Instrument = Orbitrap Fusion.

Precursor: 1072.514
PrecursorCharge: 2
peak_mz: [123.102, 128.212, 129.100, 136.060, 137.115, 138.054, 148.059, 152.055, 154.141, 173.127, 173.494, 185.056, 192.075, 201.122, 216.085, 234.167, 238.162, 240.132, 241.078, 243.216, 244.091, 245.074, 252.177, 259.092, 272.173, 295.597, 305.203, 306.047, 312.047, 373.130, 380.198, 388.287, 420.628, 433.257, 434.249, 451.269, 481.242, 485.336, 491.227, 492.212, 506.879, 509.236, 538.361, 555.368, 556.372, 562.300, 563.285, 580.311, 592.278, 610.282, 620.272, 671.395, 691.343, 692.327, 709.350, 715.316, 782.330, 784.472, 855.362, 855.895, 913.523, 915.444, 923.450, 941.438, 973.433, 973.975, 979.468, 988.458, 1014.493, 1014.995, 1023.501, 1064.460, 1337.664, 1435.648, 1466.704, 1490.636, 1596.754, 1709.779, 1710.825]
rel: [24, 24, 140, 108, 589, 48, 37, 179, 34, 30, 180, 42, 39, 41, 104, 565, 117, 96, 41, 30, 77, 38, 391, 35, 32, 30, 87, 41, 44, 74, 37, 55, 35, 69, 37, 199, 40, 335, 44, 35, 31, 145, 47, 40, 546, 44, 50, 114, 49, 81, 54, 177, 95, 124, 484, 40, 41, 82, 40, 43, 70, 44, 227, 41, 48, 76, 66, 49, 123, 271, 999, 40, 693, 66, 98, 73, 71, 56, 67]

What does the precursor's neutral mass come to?
2143.013 Da, calculated as (m/z − 1.00728) × 2.

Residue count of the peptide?
Number of residues: 18.

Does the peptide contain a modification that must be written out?
Yes: a heavy SILAC label on K3, phosphorylation on S8, a heavy SILAC label on K16 and a heavy SILAC label on K18.

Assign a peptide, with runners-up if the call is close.
1) VTK(+8.01)NEEPS(+79.97)EEEIDAPK(+8.01)PK(+8.01) (very high)

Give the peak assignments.
p-98(2+) 1023.501 | y12-98 1337.664 | y1-18 137.115 | y2-18 234.167 | y5 556.372 | b6 709.350 | y2 252.177 | y4 485.336 | y16-98(2+) 923.450 | b4 451.269 | y6 671.395 | int K(+8.01)NEE 509.236 | b6-17 692.327 | int TK(+8.01) 238.162 | b5 580.311 | y13-98 1466.704 | b6-18 691.343 | int APK(+8.01) 305.203 | y7 784.472 | int NE 244.091 | y17-98(2+) 973.975 | int NEE 373.130 | b13-98 1490.636 | y8 913.523 | b4-18 433.257 | y12 1435.648 | y15-98 1709.779 | y3 388.287 | b5-17 563.285 | b5-18 562.300 | b2 201.122 | int EE-18 241.078 | int TK(+8.01)NE 481.242 | int K(+8.01)NE 380.198 | b4-17 434.249 | int EE 259.092 | a2 173.127

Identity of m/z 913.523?
Assignment for m/z 913.523: y8, i.e. the last 8 residues (EIDAPKPK), charge 1+.

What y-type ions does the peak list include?
y2, y3, y4, y5, y6, y7, y8 and y12.

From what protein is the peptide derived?
Nucleolar RNA helicase 2 (DDX21, Q9NR30), residues 114 to 131.

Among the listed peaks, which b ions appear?
b2, b4, b5 and b6.